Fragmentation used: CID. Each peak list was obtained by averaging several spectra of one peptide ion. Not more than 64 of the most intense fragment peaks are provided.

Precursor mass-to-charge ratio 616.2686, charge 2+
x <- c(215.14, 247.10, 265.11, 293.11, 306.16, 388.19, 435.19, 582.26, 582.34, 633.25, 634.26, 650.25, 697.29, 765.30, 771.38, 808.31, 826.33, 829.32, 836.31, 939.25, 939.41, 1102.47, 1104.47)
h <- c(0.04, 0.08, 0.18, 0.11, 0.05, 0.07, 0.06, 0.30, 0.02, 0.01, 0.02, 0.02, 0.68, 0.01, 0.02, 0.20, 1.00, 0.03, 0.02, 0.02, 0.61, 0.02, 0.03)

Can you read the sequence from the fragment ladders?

The precursor is at m/z 616.2686, its charge is 2+, and its neutral mass is 1230.523 Da.

y series, read from the C-terminus, starting from water plus a proton (19.018):
y2 306.16: +287.14 = a gap, perhaps M + R, or T + W
y3 435.19: +129.03 = E
y4 582.26: +147.07 = F
y5 697.29: +115.03 = D
y6 826.33: +129.04 = E
y7 939.41: +113.08 = L/I
y8 1102.47: +163.06 = Y
Going from the last y ion to the whole peptide (MH+): 129.06 = E

b ions read from the N-terminal end; the starting point is a proton (1.007):
b2 293.11: +292.10 = a gap, perhaps E + Y
b? 650.25: +357.14 = an unread stretch

Sequence with mass gaps: EYLEDFE[287.14]. L stands for leucine or isoleucine, which have the same mass.

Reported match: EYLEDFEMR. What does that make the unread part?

MR accounts for the 287.14 gap (calc. 287.142).
The whole peptide comes to 1230.523 Da, against 1230.523 measured.

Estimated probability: 0.99
Annotation: 306.16 y2; 435.19 y3; 582.26 y4; 697.29 y5; 826.33 y6; 939.41 y7; 1102.47 y8; 293.11 b2; 650.25 b5; 808.31 y6-H2O; 388.19 b3-H2O; 265.11 a2